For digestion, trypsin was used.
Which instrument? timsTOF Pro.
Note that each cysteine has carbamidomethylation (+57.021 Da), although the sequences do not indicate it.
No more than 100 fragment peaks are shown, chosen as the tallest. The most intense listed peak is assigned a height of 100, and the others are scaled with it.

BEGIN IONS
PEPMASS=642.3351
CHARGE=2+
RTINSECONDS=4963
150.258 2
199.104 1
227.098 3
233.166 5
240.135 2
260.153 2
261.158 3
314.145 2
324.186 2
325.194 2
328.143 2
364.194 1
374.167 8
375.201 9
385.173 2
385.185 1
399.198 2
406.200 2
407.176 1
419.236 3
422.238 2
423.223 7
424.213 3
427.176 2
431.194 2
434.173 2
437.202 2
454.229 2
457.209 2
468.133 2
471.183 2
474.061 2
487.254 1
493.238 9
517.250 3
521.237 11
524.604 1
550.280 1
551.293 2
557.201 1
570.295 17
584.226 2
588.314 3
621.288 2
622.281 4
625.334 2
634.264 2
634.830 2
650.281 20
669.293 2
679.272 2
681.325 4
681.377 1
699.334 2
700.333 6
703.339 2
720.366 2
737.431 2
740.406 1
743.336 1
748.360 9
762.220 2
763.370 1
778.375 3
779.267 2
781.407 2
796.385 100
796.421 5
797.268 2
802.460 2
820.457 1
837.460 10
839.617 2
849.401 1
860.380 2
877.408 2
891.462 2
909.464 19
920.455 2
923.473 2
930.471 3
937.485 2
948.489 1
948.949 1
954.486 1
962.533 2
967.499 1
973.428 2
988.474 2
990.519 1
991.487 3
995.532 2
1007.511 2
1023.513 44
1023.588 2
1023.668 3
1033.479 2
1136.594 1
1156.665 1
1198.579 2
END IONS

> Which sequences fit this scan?
FINLPEFFEK, probability 99%

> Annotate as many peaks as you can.
a(2) 233.166
b(2) 261.158
PEF internal 374.167
b(3) 375.201
y(3)-NH3 406.200
y(3) 423.223
NLPE internal 454.229
LPEF internal 487.254
PEFF internal 521.237
y(4) 570.295
PEFFE internal 650.281
y(5)-H2O 681.325
y(5) 699.334
y(6)-H2O 778.375
y(6) 796.385
y(7)-H2O 891.462
y(7) 909.464
b(8)-NH3 991.487
y(8) 1023.513
y(9) 1136.594

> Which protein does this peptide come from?
Alpha-2-macroglobulin-like isoform X1 (LOC113115110, A0A6P6QXQ1, Carassius auratus), residues 347 to 356.

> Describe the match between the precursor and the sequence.
The m/z calculates to 642.3372, so the error is -3.2 ppm.